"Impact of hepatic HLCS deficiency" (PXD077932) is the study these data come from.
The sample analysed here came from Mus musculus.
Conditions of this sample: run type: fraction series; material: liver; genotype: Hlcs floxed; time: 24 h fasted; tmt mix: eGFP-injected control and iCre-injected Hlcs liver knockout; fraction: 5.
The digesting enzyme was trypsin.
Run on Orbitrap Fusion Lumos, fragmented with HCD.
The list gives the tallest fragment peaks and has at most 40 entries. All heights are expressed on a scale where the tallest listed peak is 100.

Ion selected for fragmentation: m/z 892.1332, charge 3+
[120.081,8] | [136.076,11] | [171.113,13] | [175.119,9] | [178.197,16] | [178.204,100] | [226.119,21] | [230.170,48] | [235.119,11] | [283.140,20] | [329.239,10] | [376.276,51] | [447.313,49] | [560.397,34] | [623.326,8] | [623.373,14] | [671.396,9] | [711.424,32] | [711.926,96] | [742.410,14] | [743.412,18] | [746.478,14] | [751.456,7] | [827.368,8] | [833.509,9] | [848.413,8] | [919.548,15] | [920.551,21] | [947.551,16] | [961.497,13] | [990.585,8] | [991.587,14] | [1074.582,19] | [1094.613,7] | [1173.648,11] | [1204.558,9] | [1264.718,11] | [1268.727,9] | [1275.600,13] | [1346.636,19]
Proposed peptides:
#1 VAVYSPHTAYDAAPQGVNSWLAK(tmt) [90%]
PTMs: a TMT 6/10/11-plex tag on K23; Theoretical neutral mass: 2673.3754 Da; Error: +0.9 ppm; Matched intensity: 37%; Bond coverage: 10 of 22; Measured neutral mass: 2673.378 Da; Order taken from the database: V1-A2, V3-D11, P14-V17
Fragment assignments: y1 at 376.28; y2 at 447.31; y3 at 560.40; y4 at 746.48; y5 at 833.51; y6 at 947.55; b2 at 171.11; b11 at 1204.56; b12 at 1275.60; b13 at 1346.64; internal PQG at 283.14; immonium Y at 136.08; cleaved tag at 230.17